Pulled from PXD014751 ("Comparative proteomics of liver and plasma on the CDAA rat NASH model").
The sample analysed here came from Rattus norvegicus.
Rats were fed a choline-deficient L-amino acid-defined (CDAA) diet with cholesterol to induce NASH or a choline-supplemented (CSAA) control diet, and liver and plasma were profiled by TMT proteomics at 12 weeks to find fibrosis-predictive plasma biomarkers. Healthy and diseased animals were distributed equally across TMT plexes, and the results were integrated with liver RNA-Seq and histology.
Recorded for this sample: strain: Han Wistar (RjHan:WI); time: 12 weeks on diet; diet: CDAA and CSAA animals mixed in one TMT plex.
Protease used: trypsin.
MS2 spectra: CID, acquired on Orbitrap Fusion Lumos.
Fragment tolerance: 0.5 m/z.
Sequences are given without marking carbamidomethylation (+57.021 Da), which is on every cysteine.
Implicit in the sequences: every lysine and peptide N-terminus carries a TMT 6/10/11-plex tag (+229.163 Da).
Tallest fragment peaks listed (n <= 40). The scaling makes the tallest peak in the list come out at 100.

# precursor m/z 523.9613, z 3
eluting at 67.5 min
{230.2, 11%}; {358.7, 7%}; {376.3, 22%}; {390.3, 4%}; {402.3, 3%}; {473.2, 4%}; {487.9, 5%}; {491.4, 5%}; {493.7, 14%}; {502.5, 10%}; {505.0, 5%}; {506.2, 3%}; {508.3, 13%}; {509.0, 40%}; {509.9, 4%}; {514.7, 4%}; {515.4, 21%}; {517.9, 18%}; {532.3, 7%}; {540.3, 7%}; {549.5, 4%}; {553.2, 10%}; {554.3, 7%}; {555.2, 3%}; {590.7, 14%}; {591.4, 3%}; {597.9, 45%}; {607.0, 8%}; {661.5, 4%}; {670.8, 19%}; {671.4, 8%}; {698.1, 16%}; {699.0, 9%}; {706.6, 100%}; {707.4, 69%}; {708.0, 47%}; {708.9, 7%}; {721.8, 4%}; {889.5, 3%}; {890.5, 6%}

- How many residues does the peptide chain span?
  Residues: 7.

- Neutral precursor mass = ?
  Taking the proton mass 1.00728 off the m/z and then multiplying by 3 gives 1568.862 Da.

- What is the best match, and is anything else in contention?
  CTACKDK (98%)

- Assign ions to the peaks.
  376.3 y1
390.3 b1
505.0 y4²⁺
517.9 p-H2O³⁺
590.7 y6²⁺
597.9 b6²⁺